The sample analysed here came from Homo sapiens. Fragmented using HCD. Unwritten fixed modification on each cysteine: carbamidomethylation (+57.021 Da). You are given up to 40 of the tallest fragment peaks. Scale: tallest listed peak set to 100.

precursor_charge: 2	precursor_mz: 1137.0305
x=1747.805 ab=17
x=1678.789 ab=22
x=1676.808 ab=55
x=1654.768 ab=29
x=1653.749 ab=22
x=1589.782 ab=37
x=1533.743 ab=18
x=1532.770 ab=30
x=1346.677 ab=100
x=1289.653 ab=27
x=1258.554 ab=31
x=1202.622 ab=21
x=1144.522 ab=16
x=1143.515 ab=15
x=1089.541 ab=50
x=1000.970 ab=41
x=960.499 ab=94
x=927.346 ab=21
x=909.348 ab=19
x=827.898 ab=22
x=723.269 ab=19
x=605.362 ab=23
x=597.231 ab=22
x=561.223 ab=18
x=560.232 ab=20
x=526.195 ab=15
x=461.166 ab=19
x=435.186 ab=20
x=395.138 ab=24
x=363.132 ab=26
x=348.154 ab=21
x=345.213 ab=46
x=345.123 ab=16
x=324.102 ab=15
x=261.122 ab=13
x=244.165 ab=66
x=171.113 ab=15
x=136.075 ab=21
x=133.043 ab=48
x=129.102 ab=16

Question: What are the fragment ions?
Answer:
244.165,y2 +PK
345.213,y3 +T
605.362,y5 +FL
960.499,y8 +PEE
1089.541,y9 +E
1202.622,y10 +I
1289.653,y11 +S
1346.677,y12 +G
1532.770,y13 +W
1589.782,y14 +G
1676.808,y15 +S
363.132,b3 +TTC
526.195,b4 +Y
597.231,b5 +A
129.102,y1-H2O
345.123,b3-H2O
723.269,b7-H2O
909.348,b8-H2O
324.102,internal-CY
395.138,internal-CYA
133.043,immonium C(cam)
136.075,immonium Y

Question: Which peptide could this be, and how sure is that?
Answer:
1. TTCYASGWGSIEPEEFLTPK 0.99

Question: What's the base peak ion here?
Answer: Assignment for m/z 1346.677: y12, i.e. the last 12 residues (GSIEPEEFLTPK), charge 1+.

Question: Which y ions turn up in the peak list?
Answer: y2, y3, y5, y8, y9, y10, y11, y12, y13, y14 and y15.